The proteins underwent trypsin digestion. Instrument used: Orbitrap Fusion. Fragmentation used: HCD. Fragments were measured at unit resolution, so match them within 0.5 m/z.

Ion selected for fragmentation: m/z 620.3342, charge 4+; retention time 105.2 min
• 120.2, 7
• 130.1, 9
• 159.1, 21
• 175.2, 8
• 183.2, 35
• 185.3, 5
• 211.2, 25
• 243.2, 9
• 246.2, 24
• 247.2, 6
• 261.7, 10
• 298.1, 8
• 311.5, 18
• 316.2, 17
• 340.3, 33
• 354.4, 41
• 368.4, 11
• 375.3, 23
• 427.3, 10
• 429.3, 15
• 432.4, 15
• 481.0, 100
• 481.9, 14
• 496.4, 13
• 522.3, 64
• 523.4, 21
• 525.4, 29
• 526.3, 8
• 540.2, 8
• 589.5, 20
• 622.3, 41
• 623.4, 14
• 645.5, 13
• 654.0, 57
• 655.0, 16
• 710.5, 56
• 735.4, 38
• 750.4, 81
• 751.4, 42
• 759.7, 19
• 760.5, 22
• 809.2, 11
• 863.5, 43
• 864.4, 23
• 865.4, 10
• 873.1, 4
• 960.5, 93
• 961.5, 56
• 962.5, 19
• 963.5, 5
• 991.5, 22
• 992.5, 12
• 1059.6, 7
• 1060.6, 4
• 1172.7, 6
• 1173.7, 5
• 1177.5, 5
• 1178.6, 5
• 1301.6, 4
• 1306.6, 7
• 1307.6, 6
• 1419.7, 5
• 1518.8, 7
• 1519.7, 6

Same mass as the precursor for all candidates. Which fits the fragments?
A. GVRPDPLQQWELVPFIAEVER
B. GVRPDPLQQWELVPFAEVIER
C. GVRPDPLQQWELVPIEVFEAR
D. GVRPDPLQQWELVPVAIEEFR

Choice C, GVRPDPLQQWELVPIEVFEAR.

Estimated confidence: secure
Matched peaks:
y1	175.2
y2	246.2
y3	375.3
y4	522.3
y4++	261.7
y6	750.4
y8	960.5
y8++	481.0
y9	1059.6
y10	1172.7
y11	1301.6
b5	525.4
b6	622.3
b7	735.4
b7++	368.4
b9	991.5
b9++	496.4
b10	1177.5
b10++	589.5
b11	1306.6
b11++	654.0
b12	1419.7
b12++	710.5
b13	1518.8
b13++	759.7
b6++ or y5++	311.5
b8++ or y7++	432.4
y7 or b8	863.5
F immonium	120.2
W immonium	159.1
y4 isotope	523.4
b5 isotope	526.3
b6 isotope	623.4
y6 isotope	751.4
y8 isotope	961.5
b9 isotope	992.5
y9 isotope	1060.6
y10 isotope	1173.7
b10 isotope	1178.6
b11 isotope	1307.6
b13 isotope	1519.7